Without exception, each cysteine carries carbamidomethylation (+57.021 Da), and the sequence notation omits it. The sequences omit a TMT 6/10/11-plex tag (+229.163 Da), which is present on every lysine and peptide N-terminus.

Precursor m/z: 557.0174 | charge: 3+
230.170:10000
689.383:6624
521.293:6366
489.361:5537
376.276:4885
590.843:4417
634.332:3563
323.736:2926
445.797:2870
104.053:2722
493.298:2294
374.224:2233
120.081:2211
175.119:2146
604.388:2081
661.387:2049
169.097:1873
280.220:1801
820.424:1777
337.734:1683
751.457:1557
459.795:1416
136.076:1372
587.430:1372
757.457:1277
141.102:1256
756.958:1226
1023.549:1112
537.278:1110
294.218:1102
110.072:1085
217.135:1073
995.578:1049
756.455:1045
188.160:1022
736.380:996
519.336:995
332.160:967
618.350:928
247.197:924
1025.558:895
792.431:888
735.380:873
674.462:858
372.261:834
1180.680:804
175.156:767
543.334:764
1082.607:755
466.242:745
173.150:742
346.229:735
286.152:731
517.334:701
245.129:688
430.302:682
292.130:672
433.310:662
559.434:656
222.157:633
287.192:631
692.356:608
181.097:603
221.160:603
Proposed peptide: KSPFFDIK
Match confidence: very strong, 99%
Close rivals: none close
Chemical formula: C72[13C]12H132N13[15N]3O18 | Share of listed intensity explained: 37% | Bond coverage: 6 of 7 | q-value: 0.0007 | From protein: Titin (Ttn, A2ASS6) | Location: 7157-7164 | Taxon: Mus musculus
Ion assignments:
376.28 → y1
489.36 → y2
604.39 → y3
751.46 → y4
995.58 → y6
1082.61 → y7
587.43 → b1
294.22 → b1 2+
674.46 → b2
337.73 → b2 2+
459.80 → b4 2+
1180.68 → b6
590.84 → b6 2+
559.43 → a1
332.16 → int. SPF
120.08 → immonium F
230.17 → whole tag

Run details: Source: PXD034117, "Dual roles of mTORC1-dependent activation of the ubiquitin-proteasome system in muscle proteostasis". The sample comes from Mus musculus. Digestion was done with trypsin. Acquisition instrument: Q Exactive HF.